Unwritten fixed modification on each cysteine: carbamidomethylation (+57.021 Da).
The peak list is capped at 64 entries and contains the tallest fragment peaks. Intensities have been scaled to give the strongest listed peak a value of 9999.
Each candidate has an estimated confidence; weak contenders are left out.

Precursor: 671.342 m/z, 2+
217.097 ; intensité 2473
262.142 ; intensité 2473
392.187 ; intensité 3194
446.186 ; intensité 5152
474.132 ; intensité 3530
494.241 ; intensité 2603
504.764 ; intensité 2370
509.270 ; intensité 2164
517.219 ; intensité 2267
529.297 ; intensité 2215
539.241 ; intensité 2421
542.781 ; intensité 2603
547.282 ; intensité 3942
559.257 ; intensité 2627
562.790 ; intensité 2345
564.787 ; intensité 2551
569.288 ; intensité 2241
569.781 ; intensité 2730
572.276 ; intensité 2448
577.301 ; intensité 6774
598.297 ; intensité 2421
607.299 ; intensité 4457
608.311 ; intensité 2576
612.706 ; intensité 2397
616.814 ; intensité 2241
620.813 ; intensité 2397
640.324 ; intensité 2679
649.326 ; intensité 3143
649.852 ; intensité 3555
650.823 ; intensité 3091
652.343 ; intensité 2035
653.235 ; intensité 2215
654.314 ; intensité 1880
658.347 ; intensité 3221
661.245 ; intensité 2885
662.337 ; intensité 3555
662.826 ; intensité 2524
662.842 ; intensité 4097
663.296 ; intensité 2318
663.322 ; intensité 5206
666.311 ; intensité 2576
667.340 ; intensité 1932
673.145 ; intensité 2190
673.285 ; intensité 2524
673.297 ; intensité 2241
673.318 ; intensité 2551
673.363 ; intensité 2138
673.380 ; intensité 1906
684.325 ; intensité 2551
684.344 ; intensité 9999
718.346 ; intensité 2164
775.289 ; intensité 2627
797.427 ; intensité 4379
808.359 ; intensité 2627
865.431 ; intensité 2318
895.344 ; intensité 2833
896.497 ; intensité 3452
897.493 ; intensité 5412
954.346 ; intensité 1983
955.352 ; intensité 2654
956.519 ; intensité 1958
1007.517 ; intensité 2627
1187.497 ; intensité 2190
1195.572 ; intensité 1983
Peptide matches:
1. TSEQVIHREDK: secure
Formula: C55H92N18O21; Calculated mass: 1340.6684 Da; Matched intensity: 33%; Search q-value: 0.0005; Order taken from the database: E3-Q4, R8-E9
Peak labels:
y5+ 684.344
y9++ 577.301
b4+ 446.186
y6+ 797.427
prec-H2O++ iso1 662.842
y4+ 547.282
prec-H2O++ 662.337
y7+ 896.497
b6+ 658.347
b6-H2O+ 640.324
y8-NH3+ 1007.517
prec-NH3++ 662.826
y2+ 262.142
b10++ 598.297
y10++ 620.813
b10+ 1195.572

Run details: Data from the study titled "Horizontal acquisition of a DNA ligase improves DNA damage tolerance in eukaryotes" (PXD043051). Sample source (organism): Adineta vaga. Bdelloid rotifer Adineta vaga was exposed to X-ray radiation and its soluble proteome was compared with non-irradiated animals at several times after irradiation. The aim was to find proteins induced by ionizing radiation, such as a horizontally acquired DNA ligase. Experimental condition: material: whole animal soluble protein extract. The peptides come from proteins digested with trypsin. Data acquired on timsTOF Pro.